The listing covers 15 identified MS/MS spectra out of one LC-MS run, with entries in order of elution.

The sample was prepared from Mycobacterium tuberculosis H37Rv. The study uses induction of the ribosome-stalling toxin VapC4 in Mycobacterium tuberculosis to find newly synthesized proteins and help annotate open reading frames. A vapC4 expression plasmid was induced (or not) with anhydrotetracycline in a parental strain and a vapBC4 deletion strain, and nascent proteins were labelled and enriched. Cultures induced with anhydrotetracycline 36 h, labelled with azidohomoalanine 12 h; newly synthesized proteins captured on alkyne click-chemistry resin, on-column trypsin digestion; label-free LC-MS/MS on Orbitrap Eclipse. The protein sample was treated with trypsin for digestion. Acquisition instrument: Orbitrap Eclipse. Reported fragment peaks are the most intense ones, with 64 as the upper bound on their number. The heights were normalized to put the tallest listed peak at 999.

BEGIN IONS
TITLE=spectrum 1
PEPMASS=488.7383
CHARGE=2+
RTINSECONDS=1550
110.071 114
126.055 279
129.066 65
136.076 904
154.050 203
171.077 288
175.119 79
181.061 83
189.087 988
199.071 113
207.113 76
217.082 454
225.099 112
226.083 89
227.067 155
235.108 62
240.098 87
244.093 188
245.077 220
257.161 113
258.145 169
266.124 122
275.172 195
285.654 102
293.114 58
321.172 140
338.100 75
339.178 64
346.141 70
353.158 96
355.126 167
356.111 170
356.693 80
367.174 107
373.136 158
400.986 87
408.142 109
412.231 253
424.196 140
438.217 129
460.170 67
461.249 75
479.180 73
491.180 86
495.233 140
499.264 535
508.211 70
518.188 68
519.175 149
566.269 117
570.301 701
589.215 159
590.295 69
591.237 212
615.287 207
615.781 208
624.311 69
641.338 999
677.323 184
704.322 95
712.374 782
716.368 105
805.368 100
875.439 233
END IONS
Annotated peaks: y1 at 175.119, y5 at 461.249, y6 at 590.295, y7 at 677.323
Putative peptide: GELSESGAAR, 90%
Precursor mass error: -0.1 ppm; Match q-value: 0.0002; Taxon: Mycobacterium tuberculosis
Another precursor seems to contribute: SEQDEYAAASHQK (3+), giving b2 at 217.082, y2 at 275.172, y3 at 412.231, b4 at 460.170, y4 at 499.264, y5 at 570.301, y6 at 641.338, y7 at 712.374, y8 at 875.439

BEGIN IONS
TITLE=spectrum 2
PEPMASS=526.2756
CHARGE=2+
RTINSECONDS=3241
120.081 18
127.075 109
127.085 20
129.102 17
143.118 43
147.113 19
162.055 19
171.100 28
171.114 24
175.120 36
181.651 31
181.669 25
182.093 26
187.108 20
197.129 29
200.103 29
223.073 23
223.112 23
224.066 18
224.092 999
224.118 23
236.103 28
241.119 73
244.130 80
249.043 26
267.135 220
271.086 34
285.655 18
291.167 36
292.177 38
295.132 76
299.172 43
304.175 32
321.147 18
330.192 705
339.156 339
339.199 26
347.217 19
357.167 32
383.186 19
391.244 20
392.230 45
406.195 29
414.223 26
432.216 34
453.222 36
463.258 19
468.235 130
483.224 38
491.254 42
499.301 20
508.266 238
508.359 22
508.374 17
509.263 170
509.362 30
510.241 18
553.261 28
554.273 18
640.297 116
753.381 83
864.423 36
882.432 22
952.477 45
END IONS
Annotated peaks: imm. F at 120.081, y1-18 at 129.102, a2 at 143.118, y1 at 147.113, b2 at 171.114, y2-17 at 187.108, y3 at 291.167, b3 at 299.172, y4 at 406.195, y8-18^2 at 432.216, y9-17^2 at 468.235, y5 at 553.261, y6 at 640.297, y7 at 753.381, y8-17 at 864.423, y9 at 952.477
Putative peptide: VAQISFDSGK, 90%
Precursor mass error: +2.0 ppm; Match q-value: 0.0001; Taxon: Mycobacterium tuberculosis

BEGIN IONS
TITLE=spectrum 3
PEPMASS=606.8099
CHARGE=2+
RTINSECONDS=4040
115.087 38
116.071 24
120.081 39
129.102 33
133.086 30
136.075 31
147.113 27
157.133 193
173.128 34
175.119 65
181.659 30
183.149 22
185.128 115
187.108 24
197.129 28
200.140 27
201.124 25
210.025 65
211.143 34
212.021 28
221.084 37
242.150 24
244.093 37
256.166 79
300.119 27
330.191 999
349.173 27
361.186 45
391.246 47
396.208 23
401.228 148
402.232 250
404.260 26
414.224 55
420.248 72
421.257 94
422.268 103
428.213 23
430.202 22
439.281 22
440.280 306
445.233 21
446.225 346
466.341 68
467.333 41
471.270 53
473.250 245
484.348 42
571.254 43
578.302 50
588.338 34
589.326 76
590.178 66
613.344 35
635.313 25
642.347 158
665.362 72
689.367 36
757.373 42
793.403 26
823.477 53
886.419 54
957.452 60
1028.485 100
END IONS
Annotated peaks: y1-18 at 129.102, y1 at 147.113, a2 at 157.133, b2 at 185.128, b3 at 256.166, PSD internal at 300.119, y3 at 349.173, y4-18 at 428.213, y4 at 446.225, y6 at 642.347, y7 at 757.373, y8 at 886.419, y9 at 957.452, y10 at 1028.485
Putative peptide: ALAAEDPVPSDK, 99%
Precursor mass error: +1.5 ppm; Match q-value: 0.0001; Taxon: Mycobacterium tuberculosis

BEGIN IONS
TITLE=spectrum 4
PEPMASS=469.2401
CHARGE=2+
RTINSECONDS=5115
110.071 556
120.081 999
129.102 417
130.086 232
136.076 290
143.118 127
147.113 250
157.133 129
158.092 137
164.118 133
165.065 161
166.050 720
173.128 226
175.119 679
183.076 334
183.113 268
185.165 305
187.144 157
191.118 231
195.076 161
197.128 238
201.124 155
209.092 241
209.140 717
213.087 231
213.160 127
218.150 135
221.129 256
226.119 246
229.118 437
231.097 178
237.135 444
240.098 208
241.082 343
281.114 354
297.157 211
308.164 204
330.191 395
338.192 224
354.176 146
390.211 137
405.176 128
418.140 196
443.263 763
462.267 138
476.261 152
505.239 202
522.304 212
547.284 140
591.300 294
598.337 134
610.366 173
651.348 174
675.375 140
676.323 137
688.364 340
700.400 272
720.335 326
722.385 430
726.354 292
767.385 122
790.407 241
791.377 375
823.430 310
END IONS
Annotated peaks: imm. F at 120.081, y1-18 at 129.102, y1-17 at 130.086, y1 at 147.113, y6^2 at 338.192, y6 at 675.375, y7 at 790.407, b7 at 791.377
Putative peptide: FDDRVTGK, 90%
Precursor mass error: -0.9 ppm; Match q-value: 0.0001; Taxon: Mycobacterium tuberculosis

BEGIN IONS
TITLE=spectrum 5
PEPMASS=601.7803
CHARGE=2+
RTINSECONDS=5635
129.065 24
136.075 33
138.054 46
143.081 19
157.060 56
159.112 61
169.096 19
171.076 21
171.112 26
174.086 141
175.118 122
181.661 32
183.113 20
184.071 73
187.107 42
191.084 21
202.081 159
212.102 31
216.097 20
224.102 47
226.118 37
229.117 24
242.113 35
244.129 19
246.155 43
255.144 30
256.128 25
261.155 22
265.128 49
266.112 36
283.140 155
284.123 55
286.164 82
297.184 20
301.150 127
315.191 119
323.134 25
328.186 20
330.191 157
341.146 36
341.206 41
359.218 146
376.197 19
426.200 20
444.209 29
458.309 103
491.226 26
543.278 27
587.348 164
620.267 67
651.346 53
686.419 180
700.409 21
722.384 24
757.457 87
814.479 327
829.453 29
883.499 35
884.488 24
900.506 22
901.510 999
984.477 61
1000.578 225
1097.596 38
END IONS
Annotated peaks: imm. Y at 136.075, y1 at 175.118, a2 at 191.084, y5 at 651.346, y6 at 722.384, y8 at 984.477
Putative peptide: AM(+15.99)FDAYLAER, 90%
Precursor mass error: +1.9 ppm; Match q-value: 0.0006; Taxon: Mycobacterium tuberculosis
Another precursor seems to contribute: NSVSGAVEVLAR (2+), giving b2 at 202.081, y2 at 246.155, b3 at 301.150, y4 at 458.309, y5 at 587.348, y6 at 686.419, y7 at 757.457, y8 at 814.479, y9 at 901.510, y10 at 1000.578

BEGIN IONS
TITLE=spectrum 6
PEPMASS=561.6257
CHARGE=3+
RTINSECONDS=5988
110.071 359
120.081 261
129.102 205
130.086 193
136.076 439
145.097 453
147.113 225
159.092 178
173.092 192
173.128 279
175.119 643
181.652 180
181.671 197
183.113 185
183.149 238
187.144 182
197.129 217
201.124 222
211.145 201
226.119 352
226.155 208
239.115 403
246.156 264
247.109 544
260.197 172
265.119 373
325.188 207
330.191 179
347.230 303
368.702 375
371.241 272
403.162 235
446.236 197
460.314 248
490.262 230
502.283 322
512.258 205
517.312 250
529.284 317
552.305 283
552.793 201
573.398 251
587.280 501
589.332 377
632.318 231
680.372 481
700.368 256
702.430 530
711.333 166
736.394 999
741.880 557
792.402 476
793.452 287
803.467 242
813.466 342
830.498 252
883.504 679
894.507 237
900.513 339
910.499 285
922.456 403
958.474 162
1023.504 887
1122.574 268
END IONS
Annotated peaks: imm. W at 159.092, a2 at 173.128, y1 at 175.119, b2-18 at 183.113, b2 at 201.124, y2 at 246.156, b4-18 at 325.188, y4 at 446.236, y5 at 632.318, y14^2 at 741.880, y15^2 at 792.402, y9 at 958.474
Putative peptide: VTAARPEPSAAWAEAR, 90%
Precursor mass error: +1.0 ppm; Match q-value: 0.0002; Taxon: Mycobacterium tuberculosis
Another precursor seems to contribute: TATTGMVTGEPHMPVR (3+), giving b2 at 173.092, y3 at 371.241, y4 at 502.283, y6 at 736.394, y8 at 922.456, y9 at 1023.504, y10 at 1122.574

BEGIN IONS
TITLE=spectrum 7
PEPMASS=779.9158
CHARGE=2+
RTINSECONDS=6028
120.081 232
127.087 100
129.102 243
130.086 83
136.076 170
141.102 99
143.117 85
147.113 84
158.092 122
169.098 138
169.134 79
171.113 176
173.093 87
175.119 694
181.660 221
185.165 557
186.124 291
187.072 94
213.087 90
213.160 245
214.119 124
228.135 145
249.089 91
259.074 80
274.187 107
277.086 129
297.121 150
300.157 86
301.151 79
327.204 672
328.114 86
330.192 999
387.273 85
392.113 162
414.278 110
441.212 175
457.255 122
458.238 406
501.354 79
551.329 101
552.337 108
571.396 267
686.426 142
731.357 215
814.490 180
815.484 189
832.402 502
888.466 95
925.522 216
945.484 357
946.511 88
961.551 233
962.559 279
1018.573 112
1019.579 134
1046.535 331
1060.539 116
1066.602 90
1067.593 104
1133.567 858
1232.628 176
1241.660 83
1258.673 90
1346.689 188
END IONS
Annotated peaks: PA-28 internal at 141.102, y1-17 at 158.092, PA internal at 169.098, y1 at 175.119, a2 at 185.165, NV-28 internal at 186.124, AD internal at 187.072, b2 at 213.160, NV internal at 214.119, IN internal at 228.135, NVS internal at 301.151, b3 at 327.204, y4-17 at 441.212, y4 at 458.238, y6 at 731.357, y7 at 832.402, y8 at 945.484, y9 at 1046.535, y10 at 1133.567, y11 at 1232.628, y12 at 1346.689
Putative peptide: VINVSTITC(+57.02)LPADR, 99%
Precursor mass error: -0.9 ppm; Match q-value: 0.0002; Taxon: Mycobacterium tuberculosis

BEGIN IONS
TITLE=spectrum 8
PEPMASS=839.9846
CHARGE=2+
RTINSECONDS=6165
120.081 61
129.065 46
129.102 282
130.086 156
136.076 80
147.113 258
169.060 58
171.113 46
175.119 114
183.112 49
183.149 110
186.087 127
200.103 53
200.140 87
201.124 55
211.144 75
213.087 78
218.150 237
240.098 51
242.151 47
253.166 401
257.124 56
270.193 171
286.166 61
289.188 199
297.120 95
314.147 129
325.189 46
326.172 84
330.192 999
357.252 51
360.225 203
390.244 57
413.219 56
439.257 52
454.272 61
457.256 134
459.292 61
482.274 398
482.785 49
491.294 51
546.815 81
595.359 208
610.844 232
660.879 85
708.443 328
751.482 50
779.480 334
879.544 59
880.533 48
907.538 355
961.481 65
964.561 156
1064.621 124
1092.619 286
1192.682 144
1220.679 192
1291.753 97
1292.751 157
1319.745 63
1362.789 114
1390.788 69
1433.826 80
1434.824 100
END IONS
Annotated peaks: y1-18 at 129.102, y1-17 at 130.086, y1 at 147.113, VA internal at 171.113, QG internal at 186.087, AQ internal at 200.103, y2-18 at 200.140, y2-17 at 201.124, PD internal at 213.087, y2 at 218.150, VAA internal at 242.151, b2-17 at 253.166, QQ internal at 257.124, b2 at 270.193, y3 at 289.188, QGQ internal at 314.147, PDI internal at 326.172, y4 at 360.225, GQQV internal at 413.219, PDIL internal at 439.257, b8^2 at 454.272, y5 at 459.292, b4 at 482.274, b9^2 at 482.785, b10^2 at 546.815, b5 at 595.359, b11^2 at 610.844, b6 at 708.443, a7 at 751.482, b7 at 779.480, a8 at 879.544, b8 at 907.538, b9 at 964.561, a10 at 1064.621, b10 at 1092.619, a11 at 1192.682, b11 at 1220.679, a12 at 1291.753, b12 at 1319.745, a13 at 1362.789, b13 at 1390.788
Putative peptide: LRPDILAQGQQVAAAK, 99%
Precursor mass error: +1.2 ppm; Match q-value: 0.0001; Taxon: Mycobacterium tuberculosis

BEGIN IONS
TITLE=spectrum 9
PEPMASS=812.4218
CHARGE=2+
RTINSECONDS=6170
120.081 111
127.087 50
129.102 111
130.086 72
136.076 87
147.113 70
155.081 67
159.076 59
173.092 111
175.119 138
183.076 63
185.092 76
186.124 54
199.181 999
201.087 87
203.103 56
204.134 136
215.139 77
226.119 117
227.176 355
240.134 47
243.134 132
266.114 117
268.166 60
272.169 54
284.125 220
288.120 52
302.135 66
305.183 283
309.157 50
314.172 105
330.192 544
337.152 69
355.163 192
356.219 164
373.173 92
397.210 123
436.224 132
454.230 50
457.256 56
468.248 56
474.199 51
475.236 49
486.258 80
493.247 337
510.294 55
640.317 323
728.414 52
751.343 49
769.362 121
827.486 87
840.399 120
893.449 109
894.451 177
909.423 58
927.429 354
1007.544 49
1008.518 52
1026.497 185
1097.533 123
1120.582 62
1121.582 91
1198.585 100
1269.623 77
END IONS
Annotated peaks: imm. Y at 136.076, y1 at 175.119, b2-18 at 185.092, b2 at 203.103, b4-18 at 373.173, b5-18 at 486.258, y9 at 893.449, y11 at 1120.582
Putative peptide: TTSTINLGAALGEYGR, 90%
Precursor mass error: +1.6 ppm; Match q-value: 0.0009; Taxon: Mycobacterium tuberculosis
Another precursor seems to contribute: LIEATAVSAEFGMTGK (2+), giving y1 at 147.113, y2 at 204.134, b2 at 227.176, y3 at 305.183, b3 at 356.219, y4 at 436.224, y5 at 493.247, y6 at 640.317, y9 at 927.429, y10 at 1026.497, y11 at 1097.533, y12 at 1198.585, y13 at 1269.623

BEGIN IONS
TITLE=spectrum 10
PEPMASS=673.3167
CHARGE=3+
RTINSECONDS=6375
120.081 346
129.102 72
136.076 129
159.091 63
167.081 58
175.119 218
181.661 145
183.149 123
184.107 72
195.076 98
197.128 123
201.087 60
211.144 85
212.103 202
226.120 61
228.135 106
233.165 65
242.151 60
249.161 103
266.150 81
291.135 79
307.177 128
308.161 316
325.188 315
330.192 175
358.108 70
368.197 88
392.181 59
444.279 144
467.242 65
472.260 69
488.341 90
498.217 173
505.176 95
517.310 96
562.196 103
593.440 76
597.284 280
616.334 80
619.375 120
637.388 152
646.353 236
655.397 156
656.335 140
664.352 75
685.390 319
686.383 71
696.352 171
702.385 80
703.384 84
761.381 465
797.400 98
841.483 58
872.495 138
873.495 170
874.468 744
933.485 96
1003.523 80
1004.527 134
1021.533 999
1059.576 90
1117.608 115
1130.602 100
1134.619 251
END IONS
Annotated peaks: imm. F at 120.081, imm. Y at 136.076, y1 at 175.119, a2 at 249.161, b3 at 392.181, y3 at 498.217, y4 at 597.284, y5 at 696.352, y6 at 797.400
Putative peptide: LYDFINPDDQTVVYC(+57.02)R, 90%
Precursor mass error: +1.6 ppm; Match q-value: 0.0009; Taxon: Mycobacterium tuberculosis
Another precursor seems to contribute: NPLFLDEQLTR (2+), giving b2 at 212.103, b3 at 325.188, b4 at 472.260, y4 at 517.310, y5 at 646.353, y6 at 761.381, y7 at 874.468, y8 at 1021.533, y9 at 1134.619

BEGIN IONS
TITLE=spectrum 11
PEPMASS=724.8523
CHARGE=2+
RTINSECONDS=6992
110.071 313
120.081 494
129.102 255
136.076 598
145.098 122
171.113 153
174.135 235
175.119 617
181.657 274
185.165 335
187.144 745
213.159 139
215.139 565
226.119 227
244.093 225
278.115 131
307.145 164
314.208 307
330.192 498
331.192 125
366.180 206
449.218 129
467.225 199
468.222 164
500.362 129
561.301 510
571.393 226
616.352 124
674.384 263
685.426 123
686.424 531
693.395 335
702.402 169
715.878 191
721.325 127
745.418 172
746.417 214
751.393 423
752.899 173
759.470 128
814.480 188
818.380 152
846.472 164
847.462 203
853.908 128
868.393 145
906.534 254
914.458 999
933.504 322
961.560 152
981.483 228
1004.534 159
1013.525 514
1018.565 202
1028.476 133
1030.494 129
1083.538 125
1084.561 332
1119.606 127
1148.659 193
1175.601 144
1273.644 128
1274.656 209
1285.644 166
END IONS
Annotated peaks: imm. F at 120.081, imm. Y at 136.076, y1 at 175.119, b3 at 278.115, y7-17^2 at 449.218, y6 at 751.393, y7 at 914.458, y8 at 1013.525, y9 at 1084.561, y12 at 1285.644
Putative peptide: YGGSAVYFANIMR, 99%
Precursor mass error: -1.2 ppm; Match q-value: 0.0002; Taxon: Mycobacterium tuberculosis
Another precursor seems to contribute: TLVIDLDPQGNASTALGITDR (3+), giving b2 at 215.139, b3 at 314.208, y5 at 561.301, y6 at 674.384, y7 at 745.418, y8 at 846.472, y9 at 933.504, y10 at 1004.534, y12 at 1175.601

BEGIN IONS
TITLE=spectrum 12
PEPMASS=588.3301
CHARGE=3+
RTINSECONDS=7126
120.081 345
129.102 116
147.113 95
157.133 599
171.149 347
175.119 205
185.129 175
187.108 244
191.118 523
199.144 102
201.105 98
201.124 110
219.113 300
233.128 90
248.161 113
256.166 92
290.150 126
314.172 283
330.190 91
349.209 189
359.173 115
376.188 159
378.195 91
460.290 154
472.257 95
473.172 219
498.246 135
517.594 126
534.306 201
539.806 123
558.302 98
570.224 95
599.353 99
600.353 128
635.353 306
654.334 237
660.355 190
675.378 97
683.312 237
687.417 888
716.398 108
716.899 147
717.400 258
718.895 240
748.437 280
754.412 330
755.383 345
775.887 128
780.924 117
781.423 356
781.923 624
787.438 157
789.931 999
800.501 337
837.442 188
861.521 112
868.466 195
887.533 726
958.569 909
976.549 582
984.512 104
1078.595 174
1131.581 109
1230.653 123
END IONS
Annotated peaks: imm. F at 120.081, y1-18 at 129.102, y1 at 147.113, a2 at 157.133, b2 at 185.129, y2 at 248.161, b3 at 256.166, y3 at 349.209, y12^2 at 675.378, y13^2 at 718.895, y14^2 at 754.412, y15-18^2 at 780.924, y15-17^2 at 781.423, y15-17^2 iso1 at 781.923, y15^2 at 789.931
Putative peptide: AIAASGVAREELFVTTK, 90%
Precursor mass error: +3.4 ppm; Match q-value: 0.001; Taxon: Mycobacterium tuberculosis
Another precursor seems to contribute: AFASLVQATLR (2+), giving y1 at 175.119, b2 at 219.113, b3 at 290.150, y4 at 460.290, y6 at 687.417, y7 at 800.501, y8 at 887.533, y9 at 958.569

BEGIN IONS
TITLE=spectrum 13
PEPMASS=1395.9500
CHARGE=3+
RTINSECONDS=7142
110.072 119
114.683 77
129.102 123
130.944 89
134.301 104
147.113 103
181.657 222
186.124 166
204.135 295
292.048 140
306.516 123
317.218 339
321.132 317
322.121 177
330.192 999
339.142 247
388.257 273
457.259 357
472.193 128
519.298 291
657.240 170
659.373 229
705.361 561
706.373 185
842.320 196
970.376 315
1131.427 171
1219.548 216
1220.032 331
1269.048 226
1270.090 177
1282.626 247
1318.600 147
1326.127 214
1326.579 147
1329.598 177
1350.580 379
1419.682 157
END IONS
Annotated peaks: imm. H at 110.072, y1-18 at 129.102, y1 at 147.113, y2-18 at 186.124, y2 at 204.135, y3 at 317.218, b3-18 at 321.132, b3 at 339.142, y4 at 388.257, y5 at 519.298, b6 at 657.240, y7 at 705.361, b8 at 842.320, b9 at 970.376, b23^2 at 1219.548, y13 at 1350.580
Putative peptide: SNHGTC(+57.02)ANQC(+57.02)PIVDAGDRVEAGQVIADGPC(+57.02)TDDGEMALGK, 90%
Precursor mass error: +0.6 ppm; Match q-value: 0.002; Taxon: Mycobacterium tuberculosis

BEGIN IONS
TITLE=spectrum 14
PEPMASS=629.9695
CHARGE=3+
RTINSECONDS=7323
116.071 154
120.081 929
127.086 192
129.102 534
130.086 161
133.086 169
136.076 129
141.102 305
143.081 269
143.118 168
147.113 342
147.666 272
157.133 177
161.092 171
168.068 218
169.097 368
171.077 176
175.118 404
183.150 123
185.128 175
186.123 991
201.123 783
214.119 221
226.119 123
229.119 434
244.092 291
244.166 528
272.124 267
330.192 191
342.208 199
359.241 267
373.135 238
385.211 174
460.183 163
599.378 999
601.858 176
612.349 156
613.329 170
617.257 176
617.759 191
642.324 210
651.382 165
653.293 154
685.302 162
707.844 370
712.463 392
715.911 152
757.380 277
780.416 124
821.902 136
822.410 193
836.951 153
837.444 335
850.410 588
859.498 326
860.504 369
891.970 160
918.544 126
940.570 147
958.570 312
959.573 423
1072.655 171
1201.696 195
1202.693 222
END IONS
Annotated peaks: imm. F at 120.081, y1-18 at 129.102, y1-17 at 130.086, y1 at 147.113, a2 at 161.092, b2-18 at 171.077, y2-17 at 201.123, y12^2 at 642.324, y13^2 at 707.844, y14^2 at 757.380, y15^2 at 821.902, y15^2 iso1 at 822.410, y16^2 at 850.410
Putative peptide: STGEVMGIDRDFGSAFAK, 90%
Precursor mass error: +1.8 ppm; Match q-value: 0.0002; Taxon: Mycobacterium tuberculosis

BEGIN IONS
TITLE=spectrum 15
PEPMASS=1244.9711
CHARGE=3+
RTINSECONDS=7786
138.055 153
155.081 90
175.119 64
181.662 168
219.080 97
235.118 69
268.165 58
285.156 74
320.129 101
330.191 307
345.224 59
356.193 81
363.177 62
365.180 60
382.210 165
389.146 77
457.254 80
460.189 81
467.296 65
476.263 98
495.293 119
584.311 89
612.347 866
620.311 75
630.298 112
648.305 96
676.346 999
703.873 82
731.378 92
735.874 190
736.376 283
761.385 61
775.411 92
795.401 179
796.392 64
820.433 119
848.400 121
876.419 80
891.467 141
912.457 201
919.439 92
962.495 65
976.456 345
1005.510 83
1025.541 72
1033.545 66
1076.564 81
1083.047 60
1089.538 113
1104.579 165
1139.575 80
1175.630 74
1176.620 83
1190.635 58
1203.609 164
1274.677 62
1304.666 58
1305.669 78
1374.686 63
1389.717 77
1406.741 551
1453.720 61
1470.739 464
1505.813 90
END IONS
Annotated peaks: b2-64 at 155.081, y1 at 175.119, b2 at 219.080, PGL internal at 268.165, ANV internal at 285.156, b3 at 320.129, y3 at 345.224, VAAN internal at 356.193, PHQ internal at 363.177, PGLN internal at 382.210, b4-18 at 389.146, b5-18 at 460.189, PHQI internal at 476.263, PGLNL internal at 495.293, y6-64 at 612.347, a7 at 620.311, b7-18 at 630.298, b7 at 648.305, y6 at 676.346, y15-64^2 at 703.873, y15^2 at 735.874, y15^2 iso1 at 736.376, b8 at 761.385, y8 at 848.400, b9 at 876.419, y10-64 at 912.457, y9 at 919.439, y10 at 976.456, y11-64 at 1025.541, y11 at 1089.538, b12-18 at 1139.575, y15-64 at 1406.741, y15-17 at 1453.720, y15 at 1470.739, y16-64 at 1505.813
Putative peptide: AM(+15.99)TSAGLIDIAPHQISSVAANVVPGLNLGAGDPM(+15.99)SGLR, 90%
Precursor mass error: -1.6 ppm; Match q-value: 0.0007; Taxon: Mycobacterium tuberculosis